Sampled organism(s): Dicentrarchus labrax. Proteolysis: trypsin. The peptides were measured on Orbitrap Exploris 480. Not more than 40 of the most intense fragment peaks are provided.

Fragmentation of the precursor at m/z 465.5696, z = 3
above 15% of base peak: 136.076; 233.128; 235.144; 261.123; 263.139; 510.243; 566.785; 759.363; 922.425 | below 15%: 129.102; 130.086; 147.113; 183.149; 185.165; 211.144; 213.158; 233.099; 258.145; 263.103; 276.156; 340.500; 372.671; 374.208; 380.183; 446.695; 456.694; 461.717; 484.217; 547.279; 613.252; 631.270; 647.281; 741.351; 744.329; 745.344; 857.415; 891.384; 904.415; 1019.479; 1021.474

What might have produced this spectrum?
YVLPYPDRDEK - 99%

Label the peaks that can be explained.
y1 at 147.113, y2 at 276.156, y4 at 547.279, y6 at 759.363, y6++ at 380.183, y7 at 922.425, y7++ at 461.717, y8 at 1019.479, y8++ at 510.243, y8+++ at 340.500, y9++ at 566.785, b2 at 263.139, y1-H2O at 129.102, y1-NH3 at 130.086, y2-H2O at 258.145, y6-H2O at 741.351, y7-H2O at 904.415, a2 at 235.144, internal LP-CO at 183.149, internal VL-CO at 185.165, internal LP at 211.144, internal VL at 213.158, internal PY-CO at 233.128, internal PY at 261.123, internal LPY at 374.208, internal PDRD at 484.217, internal PYPDRD at 744.329, imm. Y at 136.076